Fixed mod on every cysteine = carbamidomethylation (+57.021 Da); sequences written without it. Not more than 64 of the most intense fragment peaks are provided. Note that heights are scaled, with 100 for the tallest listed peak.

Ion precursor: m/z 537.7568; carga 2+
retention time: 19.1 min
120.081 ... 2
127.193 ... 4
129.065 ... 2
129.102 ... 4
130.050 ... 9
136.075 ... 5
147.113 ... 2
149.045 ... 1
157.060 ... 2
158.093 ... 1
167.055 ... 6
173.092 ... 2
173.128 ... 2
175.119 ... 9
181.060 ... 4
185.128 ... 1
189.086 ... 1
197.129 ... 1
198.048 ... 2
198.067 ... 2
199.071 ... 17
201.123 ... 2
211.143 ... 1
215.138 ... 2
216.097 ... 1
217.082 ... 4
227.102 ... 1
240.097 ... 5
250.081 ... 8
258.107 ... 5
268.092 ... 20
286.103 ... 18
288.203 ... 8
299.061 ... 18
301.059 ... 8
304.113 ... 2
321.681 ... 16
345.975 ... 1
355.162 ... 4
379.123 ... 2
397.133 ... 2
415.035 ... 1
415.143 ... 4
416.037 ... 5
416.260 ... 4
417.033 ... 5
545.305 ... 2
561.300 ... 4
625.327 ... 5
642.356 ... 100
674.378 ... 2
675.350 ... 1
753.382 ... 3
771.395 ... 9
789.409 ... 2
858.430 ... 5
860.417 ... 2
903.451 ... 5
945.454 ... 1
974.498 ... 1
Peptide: (ac)-SSSEPEQLR
Confidence in the match: confident, 99%
Calculated monoisotopic mass: 1073.4989 Da; Precursor mass error: +0.1 ppm; Matched intensity: 64%; Bond coverage: 8 of 8; From protein: RNA-binding protein Musashi-like 2 (Msi2, A0A2B4SV39); Location: 2-10; Organism: Stylophora pistillata; Neutral mass: 1073.499 Da; Order not fixed by the main ion series: none
Fragment ions: b1 130.050, y1-NH3 158.093, y1 175.119, a2 189.086, b2-H2O 199.071, b2 217.082, internal-EP 227.102, internal-EQ-H2O 240.097, internal-EQ 258.107, b3-H2O 286.103, y2 288.203, b3 304.113, y5^2+ 321.681, internal-PEQ 355.162, b4-H2O 415.143, y3 416.260, y4 545.305, y5-NH3 625.327, y5 642.356, y6-H2O 753.382, y6 771.395, y7 858.430, y8 945.454

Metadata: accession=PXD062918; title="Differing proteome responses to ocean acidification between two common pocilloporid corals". Sample species: Stylophora pistillata. Digest: trypsin. Ions fragmented via HCD.